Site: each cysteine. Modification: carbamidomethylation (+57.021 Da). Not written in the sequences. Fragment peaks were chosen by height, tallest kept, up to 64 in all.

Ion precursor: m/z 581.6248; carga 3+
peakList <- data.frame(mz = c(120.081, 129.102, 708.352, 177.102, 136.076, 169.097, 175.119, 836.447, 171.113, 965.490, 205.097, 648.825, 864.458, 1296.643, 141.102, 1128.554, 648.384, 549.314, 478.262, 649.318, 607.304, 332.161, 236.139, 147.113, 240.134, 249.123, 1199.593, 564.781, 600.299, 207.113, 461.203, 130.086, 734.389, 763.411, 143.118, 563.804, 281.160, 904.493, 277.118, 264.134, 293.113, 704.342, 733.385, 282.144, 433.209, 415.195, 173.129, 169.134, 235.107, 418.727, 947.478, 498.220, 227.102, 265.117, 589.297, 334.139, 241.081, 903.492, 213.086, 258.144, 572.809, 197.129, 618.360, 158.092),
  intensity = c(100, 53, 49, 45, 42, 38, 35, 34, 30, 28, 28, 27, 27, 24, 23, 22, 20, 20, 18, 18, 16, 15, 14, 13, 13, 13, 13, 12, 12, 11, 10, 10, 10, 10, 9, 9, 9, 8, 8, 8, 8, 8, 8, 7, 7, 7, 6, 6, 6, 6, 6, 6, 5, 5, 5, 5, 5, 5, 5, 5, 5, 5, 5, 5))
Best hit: IGFEPAYEKTETTTR
P(correct): 99%
PTMs: none
Elemental formula: C77H119N19O27
Calculated mass: 1741.8523 Da
Precursor mass error: +0.2 ppm
Bonds covered: 10 of 14
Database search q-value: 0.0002
From protein: Probable endolytic peptidoglycan transglycosylase RlpA (rlpA, Q73L35)
Location: 214-228
Observed mass: 1741.853 Da
Stretches of unproven order: I1-G2, F3-E4
Fragment assignments: imm F 120.081; imm Y 136.076; internal-PA-CO 141.102; a2+ 143.118; y1-NH3+ 158.092; internal-PA 169.097; b2+ 171.113; y1+ 175.119; internal-GF-CO 177.102; internal-GF 205.097; internal-AY-CO 207.113; internal-EP 227.102; internal-AY 235.107; internal-EK-H2O 240.134; internal-FE-CO 249.123; internal-EK 258.144; internal-YE-CO 265.117; internal-FE 277.118; internal-YE 293.113; internal-PAY 332.161; internal-GFE 334.139; y7++ 418.727; internal-EPAY 461.203; y4+ 478.262; y9++ 564.781; y5-H2O+ 589.297; y10++ 600.299; y5+ 607.304; y11++ 648.825; y12-H2O++ 704.342; y6+ 708.352; y7+ 836.447; y8-H2O+ 947.478; y8+ 965.490; y9+ 1128.554; y10+ 1199.593; y11+ 1296.643

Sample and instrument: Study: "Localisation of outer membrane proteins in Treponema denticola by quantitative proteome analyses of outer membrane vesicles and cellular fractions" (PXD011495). Organism of origin: Treponema denticola ATCC 35405. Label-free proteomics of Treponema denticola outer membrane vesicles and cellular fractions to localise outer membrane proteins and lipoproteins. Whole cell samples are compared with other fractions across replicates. Sample details: strain: ATCC 35405. Proteolysis: trypsin. Source instrument: Q Exactive.